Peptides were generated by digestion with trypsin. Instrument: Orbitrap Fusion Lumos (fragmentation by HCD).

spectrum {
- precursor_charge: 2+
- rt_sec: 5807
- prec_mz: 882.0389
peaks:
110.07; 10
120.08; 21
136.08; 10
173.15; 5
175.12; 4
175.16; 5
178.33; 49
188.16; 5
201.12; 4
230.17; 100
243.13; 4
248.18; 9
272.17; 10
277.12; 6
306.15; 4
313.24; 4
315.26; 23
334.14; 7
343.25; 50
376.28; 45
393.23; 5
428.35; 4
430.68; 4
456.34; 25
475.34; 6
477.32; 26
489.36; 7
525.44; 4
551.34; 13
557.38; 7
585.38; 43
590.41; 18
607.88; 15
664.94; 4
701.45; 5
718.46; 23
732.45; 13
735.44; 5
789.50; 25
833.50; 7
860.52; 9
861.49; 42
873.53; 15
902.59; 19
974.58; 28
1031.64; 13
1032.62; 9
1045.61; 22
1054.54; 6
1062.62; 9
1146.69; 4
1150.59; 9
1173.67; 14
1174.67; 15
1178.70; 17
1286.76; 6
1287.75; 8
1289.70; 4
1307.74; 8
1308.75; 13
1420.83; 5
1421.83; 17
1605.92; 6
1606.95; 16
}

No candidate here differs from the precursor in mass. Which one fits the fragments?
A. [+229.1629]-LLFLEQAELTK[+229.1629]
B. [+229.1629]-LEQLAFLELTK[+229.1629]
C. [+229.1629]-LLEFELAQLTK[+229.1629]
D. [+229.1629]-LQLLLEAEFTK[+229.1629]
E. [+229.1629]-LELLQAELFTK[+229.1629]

Answer: C
b and y ions matched in the spectrum: 9 for A, 7 for B, 19 for C, 5 for D and 7 for E.

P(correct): 99%
Annotation: 120.08 is immonium F, 230.17 is tag ion, 243.13 is int. LE, 277.12 is int. EF, 315.26 is a1, 343.25 is b1, 376.28 is y1, 428.35 is a2, 456.34 is b2, 477.32 is y2, 557.38 is a3, 585.38 is b3, 590.41 is y3, 718.46 is y4, 732.45 is b4, 789.50 is y5, 861.49 is b5, 873.53 is p-NH3++, 902.59 is y6, 974.58 is b6, 1031.64 is y7, 1045.61 is b7, 1173.67 is b8, 1174.67 is b8 13C, 1178.70 is y8, 1286.76 is b9, 1287.75 is b9 13C, 1307.74 is y9, 1308.75 is y9 13C, 1420.83 is y10